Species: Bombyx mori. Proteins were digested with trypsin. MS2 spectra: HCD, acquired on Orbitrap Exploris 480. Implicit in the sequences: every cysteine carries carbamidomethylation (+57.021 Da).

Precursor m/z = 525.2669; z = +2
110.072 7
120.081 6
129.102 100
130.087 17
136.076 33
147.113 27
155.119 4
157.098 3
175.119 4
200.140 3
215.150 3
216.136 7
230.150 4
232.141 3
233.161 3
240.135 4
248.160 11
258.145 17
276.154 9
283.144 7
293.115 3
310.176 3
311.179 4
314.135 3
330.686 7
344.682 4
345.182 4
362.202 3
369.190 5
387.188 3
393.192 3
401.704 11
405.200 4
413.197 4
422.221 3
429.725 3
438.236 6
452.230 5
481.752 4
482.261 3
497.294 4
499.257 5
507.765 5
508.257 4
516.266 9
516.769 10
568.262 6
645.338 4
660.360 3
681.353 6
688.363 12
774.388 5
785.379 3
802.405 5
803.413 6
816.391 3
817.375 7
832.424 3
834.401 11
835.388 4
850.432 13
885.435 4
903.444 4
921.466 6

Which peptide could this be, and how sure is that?
SKH(+15.99)LYEEK
Match confidence: probable, 90%

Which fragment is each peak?
y1 (147.113), y2 (276.154), y3 (405.200), y4 (568.262), y5 (681.353), y6 (834.401), y7^2+ (481.752), b2 (216.136), b3 (369.190), b5 (645.338), b6 (774.388), y1-18 (129.102), y1-17 (130.087), y2-18 (258.145), y3-18 (387.188), y6-18 (816.391), y6-17 (817.375), prec-18^2+ (516.266), imm H (110.072), imm Y (136.076), prec-18^2+ 13C (516.769)

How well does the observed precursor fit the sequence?
Calculated m/z 525.2667 implies an error of +0.3 ppm.

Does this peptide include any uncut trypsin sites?
Number missed: 1, directly after K2.

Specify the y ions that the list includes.
y1, y2, y3, y4, y5, y6 and y7.